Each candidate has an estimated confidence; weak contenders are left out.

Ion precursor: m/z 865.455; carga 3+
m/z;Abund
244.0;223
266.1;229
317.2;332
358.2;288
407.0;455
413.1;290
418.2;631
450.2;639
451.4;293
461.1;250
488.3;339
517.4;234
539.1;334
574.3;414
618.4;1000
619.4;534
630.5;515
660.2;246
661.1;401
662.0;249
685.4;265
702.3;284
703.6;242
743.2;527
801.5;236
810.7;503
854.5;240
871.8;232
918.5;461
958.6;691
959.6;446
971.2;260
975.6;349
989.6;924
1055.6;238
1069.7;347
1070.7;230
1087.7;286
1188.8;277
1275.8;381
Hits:
1. AIHQPAPPYTDQSTESQILVTGIK, probability 0.99
Modified residues: none | Elemental formula: C115H184N30O38 | Intensity explained: 62% | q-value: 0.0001 | Source protein: ATP synthase subunit beta (atpD, A0A1S1P256) | Taxon: Methylorubrum extorquens | Observed mass: 2593.343 Da
Assignments: 317.2 [y3]; 358.2 [b7(2+)]; 407.0 [b8(2+)]; 418.2 [y4]; 450.2 [b4]; 488.3 [b9(2+)]; 517.4 [y5]; 539.1 [b10(2+)]; 618.4 [b6]; 619.4 [b6 M+1]; 630.5 [y6]; 660.2 [b12(2+)]; 702.3 [y13(2+)]; 801.5 [y15-H2O(2+)]; 810.7 [y15(2+)]; 854.5 [y8-NH3]; 871.8 [y8]; 958.6 [y9]; 959.6 [y9 M+1]; 975.6 [b9]; 1087.7 [y10]; 1188.8 [y11]; 1275.8 [y12]

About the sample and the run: The sample was taken from Methylorubrum extorquens PA1. Recorded for this sample: strain: PA1; material: bacterial cells. Peptides were produced with trypsin as the protease. MS/MS on Orbitrap Fusion, fragmentation by HCD. Fragment m/z values are accurate only to about 0.5.